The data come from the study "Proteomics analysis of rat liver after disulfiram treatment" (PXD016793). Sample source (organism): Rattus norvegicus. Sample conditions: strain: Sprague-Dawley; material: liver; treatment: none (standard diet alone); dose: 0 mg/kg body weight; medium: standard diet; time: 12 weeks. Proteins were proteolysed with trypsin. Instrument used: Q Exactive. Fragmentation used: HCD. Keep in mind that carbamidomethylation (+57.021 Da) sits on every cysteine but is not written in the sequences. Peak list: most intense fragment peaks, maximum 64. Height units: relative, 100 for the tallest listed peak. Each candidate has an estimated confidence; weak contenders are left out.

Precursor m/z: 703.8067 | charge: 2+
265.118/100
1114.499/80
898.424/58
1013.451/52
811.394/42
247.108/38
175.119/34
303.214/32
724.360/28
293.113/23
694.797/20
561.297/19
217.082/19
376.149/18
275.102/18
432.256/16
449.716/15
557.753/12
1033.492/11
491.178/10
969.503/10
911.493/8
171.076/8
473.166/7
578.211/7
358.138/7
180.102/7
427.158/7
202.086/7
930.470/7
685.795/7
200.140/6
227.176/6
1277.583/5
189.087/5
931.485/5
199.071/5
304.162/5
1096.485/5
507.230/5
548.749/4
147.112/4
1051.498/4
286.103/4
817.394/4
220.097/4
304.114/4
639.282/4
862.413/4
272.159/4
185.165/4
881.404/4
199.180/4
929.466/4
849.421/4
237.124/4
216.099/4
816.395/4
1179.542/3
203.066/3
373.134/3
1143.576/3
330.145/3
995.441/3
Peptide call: EYTDSSYEEKR (prob. 0.99)
Chemical formula: C59H87N15O25; Calculated monoisotopic mass: 1405.5998 Da; Precursor mass error: -0.6 ppm; Explained intensity: 75%; Bond coverage: 10 of 10; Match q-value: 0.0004; Cleavage: one end was not made by the enzyme; Residues the ladder does not order: none
Labelled peaks: 175.119 is y1 | 189.087 is int. TD-CO | 199.071 is int. TD-H2O | 203.066 is int. DS | 217.082 is int. TD | 265.118 is a2 | 275.102 is b2-H2O | 286.103 is int. TDS-H2O | 293.113 is b2 | 303.214 is y2 | 304.114 is int. TDS | 376.149 is b3-H2O | 432.256 is y3 | 449.716 is y7^2 | 491.178 is b4-H2O | 507.230 is y8^2 | 548.749 is y9-H2O^2 | 557.753 is y9^2 | 561.297 is y4 | 578.211 is b5-H2O | 639.282 is y10^2 | 694.797 is precursor-H2O^2 | 724.360 is y5 | 811.394 is y6 | 881.404 is y7-NH3 | 898.424 is y7 | 995.441 is y8-H2O | 1013.451 is y8 | 1096.485 is y9-H2O | 1114.499 is y9